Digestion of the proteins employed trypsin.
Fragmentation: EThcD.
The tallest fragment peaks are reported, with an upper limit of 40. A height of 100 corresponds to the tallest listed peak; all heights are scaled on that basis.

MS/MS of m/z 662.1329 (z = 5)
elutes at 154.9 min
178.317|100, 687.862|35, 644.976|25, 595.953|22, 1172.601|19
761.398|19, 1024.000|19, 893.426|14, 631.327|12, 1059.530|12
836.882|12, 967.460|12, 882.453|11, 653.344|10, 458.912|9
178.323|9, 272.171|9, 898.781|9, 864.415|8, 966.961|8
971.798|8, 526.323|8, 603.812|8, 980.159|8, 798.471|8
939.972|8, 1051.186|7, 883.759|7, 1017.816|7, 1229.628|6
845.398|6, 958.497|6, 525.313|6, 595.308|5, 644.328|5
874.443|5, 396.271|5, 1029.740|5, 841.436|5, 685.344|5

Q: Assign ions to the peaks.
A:
- y2, 272.171
- y10²⁺, 603.812
- y12²⁺, 687.862
- y12³⁺, 458.912
- y13²⁺, 761.398
- y15²⁺, 882.453
- y16²⁺, 939.972
- z11²⁺, 631.327
- z15²⁺, 874.443
- b15²⁺, 836.882
- b16²⁺, 893.426
- b16³⁺, 595.953
- b17²⁺, 966.961
- b17³⁺, 644.976
- c3, 396.271
- c4, 525.313
- c5, 685.344
- c7, 841.436
- c9, 1059.530
- c11²⁺, 644.328
- c15²⁺, 845.398
- c18²⁺, 1024.000
- c21²⁺, 1172.601
- c22²⁺, 1229.628
- y10-NH3²⁺, 595.308
- b17²⁺ M+1, 967.460

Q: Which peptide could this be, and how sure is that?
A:
1. KLHEC[+57.0215]GVAFLDSADELFPAILNYMGKDPR (near certain)

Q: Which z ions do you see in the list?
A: z11 and z15.

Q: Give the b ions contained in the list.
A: b15, b16 and b17.

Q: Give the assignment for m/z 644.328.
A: m/z 644.328, ion c11²⁺, the first 11 residues (KLHECGVAFLD), charge 2+.